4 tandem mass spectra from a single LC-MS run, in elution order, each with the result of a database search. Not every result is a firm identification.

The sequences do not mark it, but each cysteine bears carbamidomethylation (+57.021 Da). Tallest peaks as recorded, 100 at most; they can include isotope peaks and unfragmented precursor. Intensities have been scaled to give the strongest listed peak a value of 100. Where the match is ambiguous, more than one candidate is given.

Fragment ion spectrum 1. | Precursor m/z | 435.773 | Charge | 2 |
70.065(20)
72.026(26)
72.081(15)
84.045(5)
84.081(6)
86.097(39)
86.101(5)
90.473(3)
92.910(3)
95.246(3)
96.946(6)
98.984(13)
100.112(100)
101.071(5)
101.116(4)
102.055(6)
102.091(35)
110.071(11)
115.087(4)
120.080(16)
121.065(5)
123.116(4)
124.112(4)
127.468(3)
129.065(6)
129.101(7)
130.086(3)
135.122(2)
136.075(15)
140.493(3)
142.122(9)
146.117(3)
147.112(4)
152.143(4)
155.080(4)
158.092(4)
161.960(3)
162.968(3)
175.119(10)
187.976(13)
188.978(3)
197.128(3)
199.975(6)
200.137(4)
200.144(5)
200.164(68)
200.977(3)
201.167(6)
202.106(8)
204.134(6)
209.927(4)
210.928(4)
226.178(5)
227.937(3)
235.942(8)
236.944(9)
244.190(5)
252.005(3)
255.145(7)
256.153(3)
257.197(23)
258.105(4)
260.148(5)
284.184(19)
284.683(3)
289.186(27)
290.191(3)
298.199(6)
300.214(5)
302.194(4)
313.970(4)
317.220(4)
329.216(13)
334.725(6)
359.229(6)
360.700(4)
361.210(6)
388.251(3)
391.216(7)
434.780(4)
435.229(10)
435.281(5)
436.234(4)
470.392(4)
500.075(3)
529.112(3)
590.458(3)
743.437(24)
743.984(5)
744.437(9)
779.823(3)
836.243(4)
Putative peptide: unassigned

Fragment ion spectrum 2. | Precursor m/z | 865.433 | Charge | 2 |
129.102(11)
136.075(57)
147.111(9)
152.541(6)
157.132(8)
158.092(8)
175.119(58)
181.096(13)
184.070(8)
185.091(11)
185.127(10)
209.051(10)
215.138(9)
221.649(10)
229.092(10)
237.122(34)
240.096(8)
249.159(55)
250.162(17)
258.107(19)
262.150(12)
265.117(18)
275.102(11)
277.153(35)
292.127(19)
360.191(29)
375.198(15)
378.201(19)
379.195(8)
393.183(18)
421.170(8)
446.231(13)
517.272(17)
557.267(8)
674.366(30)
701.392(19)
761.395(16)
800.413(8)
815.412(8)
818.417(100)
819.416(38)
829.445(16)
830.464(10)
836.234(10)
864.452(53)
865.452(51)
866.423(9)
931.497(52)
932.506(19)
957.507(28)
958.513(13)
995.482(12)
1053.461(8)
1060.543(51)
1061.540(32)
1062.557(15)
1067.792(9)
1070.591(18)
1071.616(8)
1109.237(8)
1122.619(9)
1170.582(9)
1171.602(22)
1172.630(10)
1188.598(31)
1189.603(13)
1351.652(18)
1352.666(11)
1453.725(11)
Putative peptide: unassigned

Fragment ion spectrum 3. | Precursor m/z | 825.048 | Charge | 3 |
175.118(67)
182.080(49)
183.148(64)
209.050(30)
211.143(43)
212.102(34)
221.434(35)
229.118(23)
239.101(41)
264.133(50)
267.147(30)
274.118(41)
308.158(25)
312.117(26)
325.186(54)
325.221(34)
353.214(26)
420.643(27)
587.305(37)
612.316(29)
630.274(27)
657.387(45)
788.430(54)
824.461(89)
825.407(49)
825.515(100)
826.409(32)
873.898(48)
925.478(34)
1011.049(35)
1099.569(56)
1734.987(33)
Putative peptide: unknown

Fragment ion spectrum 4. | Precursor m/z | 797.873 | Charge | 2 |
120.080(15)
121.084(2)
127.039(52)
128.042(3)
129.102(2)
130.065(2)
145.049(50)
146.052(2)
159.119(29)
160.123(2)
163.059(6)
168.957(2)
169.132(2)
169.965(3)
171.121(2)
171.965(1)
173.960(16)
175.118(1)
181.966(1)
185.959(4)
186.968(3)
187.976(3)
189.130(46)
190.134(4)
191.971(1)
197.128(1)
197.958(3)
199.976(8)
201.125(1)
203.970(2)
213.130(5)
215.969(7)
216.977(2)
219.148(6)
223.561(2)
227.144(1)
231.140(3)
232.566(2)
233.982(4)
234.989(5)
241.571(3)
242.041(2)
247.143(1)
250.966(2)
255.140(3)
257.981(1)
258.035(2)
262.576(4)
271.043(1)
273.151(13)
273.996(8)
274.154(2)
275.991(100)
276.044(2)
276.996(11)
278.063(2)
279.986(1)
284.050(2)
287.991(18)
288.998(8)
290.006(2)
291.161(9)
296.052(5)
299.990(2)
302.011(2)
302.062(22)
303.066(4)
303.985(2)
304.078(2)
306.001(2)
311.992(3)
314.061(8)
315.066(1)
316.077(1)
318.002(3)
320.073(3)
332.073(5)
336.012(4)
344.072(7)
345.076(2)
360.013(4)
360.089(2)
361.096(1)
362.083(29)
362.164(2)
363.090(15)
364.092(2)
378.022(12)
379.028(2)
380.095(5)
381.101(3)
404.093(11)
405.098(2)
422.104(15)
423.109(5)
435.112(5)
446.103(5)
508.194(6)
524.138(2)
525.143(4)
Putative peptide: no confident match

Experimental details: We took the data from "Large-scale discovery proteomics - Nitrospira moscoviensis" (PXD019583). Sample species: Nitrospira moscoviensis. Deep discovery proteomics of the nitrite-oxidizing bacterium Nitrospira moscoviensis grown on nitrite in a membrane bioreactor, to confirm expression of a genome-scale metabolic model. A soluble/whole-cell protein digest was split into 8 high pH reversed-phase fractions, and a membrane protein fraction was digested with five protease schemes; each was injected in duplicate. Experimental condition: run type: fraction series; strain: M-1; genome: NZ_CP011801.1; material: cells; medium: NOB mineral salts medium with nitrite; setting: membrane bioreactor, steady state; extract: soluble protein fraction, high pH reversed-phase fractionated; fraction: high pH fraction 8. Protease for the digest: trypsin. Source instrument: Q Exactive.